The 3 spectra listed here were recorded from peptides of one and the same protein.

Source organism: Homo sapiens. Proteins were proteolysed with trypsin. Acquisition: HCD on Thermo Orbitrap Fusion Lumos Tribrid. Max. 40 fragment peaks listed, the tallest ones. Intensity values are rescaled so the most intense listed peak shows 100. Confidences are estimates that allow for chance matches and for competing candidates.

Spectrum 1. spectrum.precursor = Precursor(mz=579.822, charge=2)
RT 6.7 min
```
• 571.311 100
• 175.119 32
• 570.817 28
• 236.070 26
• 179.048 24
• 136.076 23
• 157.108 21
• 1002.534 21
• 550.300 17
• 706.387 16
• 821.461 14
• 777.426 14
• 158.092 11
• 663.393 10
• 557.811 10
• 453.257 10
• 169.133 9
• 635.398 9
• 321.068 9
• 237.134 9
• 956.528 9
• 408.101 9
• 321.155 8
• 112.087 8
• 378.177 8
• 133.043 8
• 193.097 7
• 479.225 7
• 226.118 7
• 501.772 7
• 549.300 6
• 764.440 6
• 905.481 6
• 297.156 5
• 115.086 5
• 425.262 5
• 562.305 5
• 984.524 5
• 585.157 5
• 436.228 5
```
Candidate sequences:
  RPQAPITGYR (99%)
Fragment annotation: prec-NH3++ (571.311), y1 (175.119), prec-H2O++ (570.817), Y immonium (136.076), y1-H2O (157.108), y9 (1002.534), y6 (706.387), b8 (821.461), y7 (777.426), y1-NH3 (158.092), b6 (663.393), b4 (453.257), a6 (635.398), b2-NH3 (237.134), a9 (956.528), y2-NH3 (321.155), R-NH3 immonium (112.087), y3-NH3 (378.177), y4-NH3 (479.225), internal PQ (226.118), y9++ (501.772), b7 (764.440), y8 (905.481), internal PQA (297.156), a4 (425.262), b9 (984.524), b4-NH3 (436.228)

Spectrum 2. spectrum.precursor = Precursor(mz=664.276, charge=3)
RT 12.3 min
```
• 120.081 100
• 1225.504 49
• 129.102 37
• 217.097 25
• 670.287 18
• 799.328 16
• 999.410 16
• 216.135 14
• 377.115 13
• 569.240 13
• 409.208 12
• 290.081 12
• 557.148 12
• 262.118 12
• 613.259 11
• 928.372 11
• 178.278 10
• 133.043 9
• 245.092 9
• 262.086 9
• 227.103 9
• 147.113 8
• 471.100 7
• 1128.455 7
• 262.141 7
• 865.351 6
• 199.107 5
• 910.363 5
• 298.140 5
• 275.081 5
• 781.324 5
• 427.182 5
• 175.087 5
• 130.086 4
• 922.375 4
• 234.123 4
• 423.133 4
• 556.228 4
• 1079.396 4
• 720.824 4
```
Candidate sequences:
  FNC[Carbamidomethyl]ESKPEAEETC[Carbamidomethyl]FDK (99%)
Fragment annotation: F immonium (120.081), y10 (1225.504), y1-H2O (129.102), y5 (670.287), y6 (799.328), y8 (999.410), internal SK (216.135), internal C[Carbamidomethyl]ES (377.115), y4 (569.240), y3 (409.208), internal C[Carbamidomethyl]E (290.081), b2 (262.118), y10++ (613.259), y7 (928.372), C(cam) immonium (133.043), b2-NH3 (245.092), internal TC[Carbamidomethyl] (262.086), internal PE (227.103), y1 (147.113), y9 (1128.455), y2 (262.141), b14++ (865.351), internal PE-CO (199.107), y7-H2O (910.363), internal PEA (298.140), internal NC[Carbamidomethyl] (275.081), y6-H2O (781.324), internal PEAE (427.182), y1-NH3 (130.086), y15++ (922.375), a2 (234.123), internal C[Carbamidomethyl]FD (423.133), internal PEAEE (556.228), y12++ (720.824)

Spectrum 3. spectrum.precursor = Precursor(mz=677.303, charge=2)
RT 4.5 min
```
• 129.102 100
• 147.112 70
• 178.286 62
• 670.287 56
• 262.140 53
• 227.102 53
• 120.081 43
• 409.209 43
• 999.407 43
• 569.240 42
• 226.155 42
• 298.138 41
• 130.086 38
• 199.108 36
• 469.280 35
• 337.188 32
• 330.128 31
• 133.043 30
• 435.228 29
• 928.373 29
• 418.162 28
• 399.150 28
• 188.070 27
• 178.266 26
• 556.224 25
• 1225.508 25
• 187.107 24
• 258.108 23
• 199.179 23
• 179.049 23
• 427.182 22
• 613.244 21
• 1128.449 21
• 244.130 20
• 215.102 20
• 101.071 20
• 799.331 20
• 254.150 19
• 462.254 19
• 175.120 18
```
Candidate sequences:
  KPEAEETC[Carbamidomethyl]FDK (99%)
Fragment annotation: y1-H2O (129.102), y1 (147.112), y5 (670.287), y2 (262.140), internal PE (227.102), F immonium (120.081), y3 (409.209), y8 (999.407), y4 (569.240), b2 (226.155), internal PEA (298.138), y1-NH3 (130.086), internal PE-CO (199.108), b3-H2O (337.188), internal EAE (330.128), C(cam) immonium (133.043), y7 (928.373), internal PEAEE (556.224), y10 (1225.508), internal PEAE (427.182), y9 (1128.449), y2-H2O (244.130), y6 (799.331)

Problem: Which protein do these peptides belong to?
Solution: Fibronectin (FN1, P02751).